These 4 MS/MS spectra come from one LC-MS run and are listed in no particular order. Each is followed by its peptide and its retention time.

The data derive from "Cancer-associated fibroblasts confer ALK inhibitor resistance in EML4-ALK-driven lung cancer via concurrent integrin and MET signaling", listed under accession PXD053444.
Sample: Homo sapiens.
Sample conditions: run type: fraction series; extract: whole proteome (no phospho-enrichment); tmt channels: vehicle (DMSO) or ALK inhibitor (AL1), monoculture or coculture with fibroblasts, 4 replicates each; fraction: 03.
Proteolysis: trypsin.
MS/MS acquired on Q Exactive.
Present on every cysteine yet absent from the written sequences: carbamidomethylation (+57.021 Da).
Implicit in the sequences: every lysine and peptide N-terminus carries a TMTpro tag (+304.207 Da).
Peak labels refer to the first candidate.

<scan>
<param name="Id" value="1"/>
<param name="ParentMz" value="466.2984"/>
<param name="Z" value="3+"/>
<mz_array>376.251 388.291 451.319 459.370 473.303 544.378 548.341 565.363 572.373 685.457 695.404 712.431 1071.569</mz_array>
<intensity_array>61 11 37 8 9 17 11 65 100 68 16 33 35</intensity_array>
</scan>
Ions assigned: y1 at 451.319 | y2 at 565.363 | y3 at 712.431 | b1 at 376.251 | b2 at 473.303 | b3 at 572.373 | b4 at 685.457 | y2-17 at 548.341 | y3-17 at 695.404 | a3 at 544.378
Interpretation: APVLFNK
Confidence: 99%
RT: 55.4 min

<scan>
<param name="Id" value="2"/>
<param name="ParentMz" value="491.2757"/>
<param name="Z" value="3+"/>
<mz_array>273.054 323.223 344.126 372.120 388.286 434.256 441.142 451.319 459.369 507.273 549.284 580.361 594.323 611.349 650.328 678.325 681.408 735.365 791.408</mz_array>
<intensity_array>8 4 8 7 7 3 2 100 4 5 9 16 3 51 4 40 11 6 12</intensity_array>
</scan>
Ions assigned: y1 at 451.319 | y2 at 580.361 | y3 at 681.408 | b1 at 434.256 | b2 at 549.284 | b3 at 678.325 | b4 at 791.408 | a3 at 650.328
Interpretation: EDEITEK
Confidence: 95%
RT: 40.0 min

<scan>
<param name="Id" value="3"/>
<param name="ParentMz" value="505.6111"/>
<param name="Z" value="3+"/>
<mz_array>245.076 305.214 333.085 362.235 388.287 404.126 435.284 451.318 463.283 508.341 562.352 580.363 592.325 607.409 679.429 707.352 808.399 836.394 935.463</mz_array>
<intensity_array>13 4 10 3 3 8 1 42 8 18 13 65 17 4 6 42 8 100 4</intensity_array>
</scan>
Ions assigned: y1 at 451.318 | y2 at 580.363 | y3 at 679.429 | b1 at 362.235 | b2 at 463.283 | b3 at 592.325 | b4 at 707.352 | b5 at 836.394 | b6 at 935.463 | y2-18 at 562.352 | a2 at 435.284 | a5 at 808.399 | internal ED at 245.076 | tag ion at 305.214
Interpretation: GTEDEVEK
Confidence: 99%
RT: 34.8 min

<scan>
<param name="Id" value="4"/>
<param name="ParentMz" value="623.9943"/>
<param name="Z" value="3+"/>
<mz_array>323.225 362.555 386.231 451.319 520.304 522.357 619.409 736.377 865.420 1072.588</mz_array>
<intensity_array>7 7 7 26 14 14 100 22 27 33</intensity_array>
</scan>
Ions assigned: y1 at 451.319 | y2 at 522.357 | y3 at 619.409 | b2 at 520.304 | b4 at 736.377 | b5 at 865.420
Interpretation: SQSEEQEEPAK
Confidence: 99%
RT: 31.1 min